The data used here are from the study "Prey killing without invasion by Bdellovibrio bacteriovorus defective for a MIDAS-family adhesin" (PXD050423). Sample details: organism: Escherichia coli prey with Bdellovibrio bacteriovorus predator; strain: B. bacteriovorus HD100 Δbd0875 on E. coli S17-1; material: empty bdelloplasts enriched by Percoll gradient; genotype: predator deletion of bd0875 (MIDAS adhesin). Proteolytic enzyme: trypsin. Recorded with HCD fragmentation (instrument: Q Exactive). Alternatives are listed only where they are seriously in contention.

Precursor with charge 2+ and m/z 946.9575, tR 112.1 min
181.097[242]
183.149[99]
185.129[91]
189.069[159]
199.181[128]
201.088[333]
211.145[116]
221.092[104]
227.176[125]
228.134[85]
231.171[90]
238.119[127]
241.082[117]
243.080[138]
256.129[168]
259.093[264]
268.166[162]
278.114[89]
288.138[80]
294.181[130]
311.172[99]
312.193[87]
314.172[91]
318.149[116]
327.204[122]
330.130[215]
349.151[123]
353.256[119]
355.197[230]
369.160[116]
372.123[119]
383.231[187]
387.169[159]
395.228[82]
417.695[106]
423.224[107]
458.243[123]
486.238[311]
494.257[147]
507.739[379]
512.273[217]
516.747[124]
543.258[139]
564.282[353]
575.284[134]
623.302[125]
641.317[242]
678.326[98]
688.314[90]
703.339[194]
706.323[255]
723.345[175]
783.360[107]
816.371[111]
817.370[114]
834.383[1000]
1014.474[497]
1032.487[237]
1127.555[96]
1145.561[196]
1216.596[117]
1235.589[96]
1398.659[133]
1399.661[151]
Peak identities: {"y(2) +VL": 231.17, "b(4)": 387.17, "b(5) +V": 486.24, "b(6) +G": 543.26, "b(7) +Y": 706.32, "b(8) +Q": 834.38, "b(10) +PT": 1032.49, "b(11) +L": 1145.56, "b(12) +A": 1216.60, "b(4)-H2O": 369.16, "b(7)-H2O": 688.31, "b(8)-H2O": 816.37, "b(10)-H2O": 1014.47, "b(11)-H2O": 1127.56, "a(3)": 288.14, "a(5)": 458.24, "a(7)": 678.33, "AVG internal": 228.13, "PSA-H2O internal": 238.12, "PSA internal": 256.13, "PTL-H2O internal": 294.18, "PTL internal": 312.19, "LAE internal": 314.17, "AEE internal": 330.13, "GYQ internal": 349.15, "PSAV internal": 355.20, "PTLA internal": 383.23, "PTLAE internal": 512.27, "PSAVGY internal": 575.28, "PTLAEE internal": 641.32, "b(8)-H2O iso1": 817.37}
Putative IDs:
1. MPSAVGYQPTLAEEMGVL, near certain
Chemical formula: C83H133N19O27S2 | Error: -2.9 ppm | Explained intensity: 54% | Cleavages seen: 9 of 17 | Specificity: one end was not made by the enzyme | Order not fixed by the main ion series: M1-A4, P9-T10, E13-G16, V17-L18